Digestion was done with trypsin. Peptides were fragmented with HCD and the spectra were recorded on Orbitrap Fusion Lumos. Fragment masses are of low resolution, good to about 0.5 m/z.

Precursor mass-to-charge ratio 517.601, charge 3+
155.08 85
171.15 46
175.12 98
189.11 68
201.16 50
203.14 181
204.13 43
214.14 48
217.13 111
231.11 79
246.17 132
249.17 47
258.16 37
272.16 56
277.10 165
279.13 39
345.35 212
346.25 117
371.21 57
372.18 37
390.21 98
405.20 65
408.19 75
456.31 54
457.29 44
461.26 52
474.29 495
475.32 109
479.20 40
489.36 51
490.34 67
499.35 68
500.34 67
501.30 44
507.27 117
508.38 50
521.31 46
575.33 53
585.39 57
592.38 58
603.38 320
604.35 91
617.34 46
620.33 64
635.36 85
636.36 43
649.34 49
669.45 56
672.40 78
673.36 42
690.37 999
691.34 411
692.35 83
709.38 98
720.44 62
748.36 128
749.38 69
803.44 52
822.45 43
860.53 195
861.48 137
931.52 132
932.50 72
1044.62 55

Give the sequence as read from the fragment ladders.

The neutral mass of the precursor (m/z 517.601, 3+) is 1549.781 Da.

y ions read from the C-terminal end; the starting point is water plus a proton (19.018):
y1 175.12: +156.10 = R
y2 246.17: +71.05 = A
y3 345.35: +99.18 = V
y4 474.29: +128.94 = E
y5 603.38: +129.09 = E
y6 690.37: +86.99 = S
y7 803.44: +113.07 = L/I
y8 860.53: +57.09 = G
y9 931.52: +70.99 = A
y10 1044.62: +113.10 = L/I
Intact peptide (MH+) less the final y ion: 506.17 = a gap that this step does not resolve

Here is the b series, read from the N-terminus and starting from a proton (1.007):
b2 231.11: +230.10 = a gap that fits D + D, or E + T, or M + V (order open)
b4 507.27: +276.16 = a gap that fits E + F, or E + M(+15.99), or L/I + Y (order open)
b5 620.33: +113.06 = L/I
b ion 748.36: +128.03 = a gap that fits K/Q, or A + G (order open)

From these steps alone: [230.10 Da][276.16 Da]LAGLSEEVAR. L stands for leucine or isoleucine, which have the same mass.

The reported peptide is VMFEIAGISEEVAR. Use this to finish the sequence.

230.10: VM, 230.109 by calculation
276.16: FE, 276.111 by calculation
Whole peptide: calculated 1549.781 Da, measured 1549.781.

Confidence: firm
Fragment ions: 690.37: y6 | 474.29: y4 | 603.38: y5 | 345.35: y3 | 860.53: y8 | 203.14: a2 | 931.52: y9 | 246.17: y2 | 748.36: b7 | 507.27: b4 | 475.32: y4 M+1 | 175.12: y1 | 604.35: y5 M+1 | 231.11: b2 | 672.40: y6-H2O | 932.50: y9 M+1 | 749.38: b7 M+1 | 620.33: b5 | 592.38: a5 | 585.39: y5-H2O | 1044.62: y10 | 456.31: y4-H2O | 803.44: y7 | 508.38: b4 M+1